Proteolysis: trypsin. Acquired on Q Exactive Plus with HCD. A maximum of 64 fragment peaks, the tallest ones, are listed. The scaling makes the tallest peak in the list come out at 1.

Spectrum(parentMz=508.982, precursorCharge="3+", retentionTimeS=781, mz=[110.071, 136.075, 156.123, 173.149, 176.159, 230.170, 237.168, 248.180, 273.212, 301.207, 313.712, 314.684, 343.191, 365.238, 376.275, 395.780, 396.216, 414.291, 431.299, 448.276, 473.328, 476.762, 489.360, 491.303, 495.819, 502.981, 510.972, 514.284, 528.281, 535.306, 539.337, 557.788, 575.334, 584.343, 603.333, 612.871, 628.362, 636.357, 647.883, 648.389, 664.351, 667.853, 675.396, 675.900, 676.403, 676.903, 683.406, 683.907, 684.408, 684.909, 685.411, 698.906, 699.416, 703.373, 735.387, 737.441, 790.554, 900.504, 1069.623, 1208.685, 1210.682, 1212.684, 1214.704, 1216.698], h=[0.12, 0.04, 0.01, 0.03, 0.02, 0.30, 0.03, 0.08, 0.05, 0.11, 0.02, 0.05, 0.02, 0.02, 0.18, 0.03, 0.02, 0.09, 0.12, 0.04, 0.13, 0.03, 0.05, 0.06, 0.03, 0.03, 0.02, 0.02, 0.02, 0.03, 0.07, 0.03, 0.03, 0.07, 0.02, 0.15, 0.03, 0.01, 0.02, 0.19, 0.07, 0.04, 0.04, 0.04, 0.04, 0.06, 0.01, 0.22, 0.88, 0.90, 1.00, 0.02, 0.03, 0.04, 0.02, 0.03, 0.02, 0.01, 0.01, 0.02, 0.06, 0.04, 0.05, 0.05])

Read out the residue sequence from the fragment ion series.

Charge 3+ and m/z 508.982 put the neutral mass of the precursor at 1523.924 Da.

b series, N-terminal residue first, counted from a proton (1.007):
b1 301.207: +300.200 = A with the terminal +229.16
b2 448.276: +147.069 = F
b3 535.306: +87.030 = S
b4 664.351: +129.045 = E
b5 735.387: +71.036 = A
Taking water and the last b ion from MH+ leaves 771.53 = an unread stretch

From these steps alone: (tmt)-AFSEA{771.53}.

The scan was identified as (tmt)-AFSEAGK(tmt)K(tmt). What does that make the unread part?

GK(tmt)K(tmt) weighs 771.537, for the gap of 771.53.
Peptide mass: 1523.928 Da (calculated).

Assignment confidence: 99%
Peak identities:
376.275 → y1
790.554 → y3
395.780 → y3^2
431.299 → y4^2
495.819 → y5^2
539.337 → y6^2
612.871 → y7^2
301.207 → b1
448.276 → b2
535.306 → b3
664.351 → b4
735.387 → b5
575.334 → b7^2
273.212 → a1
636.357 → a4
502.981 → parent-H2O^3
230.170 → whole tag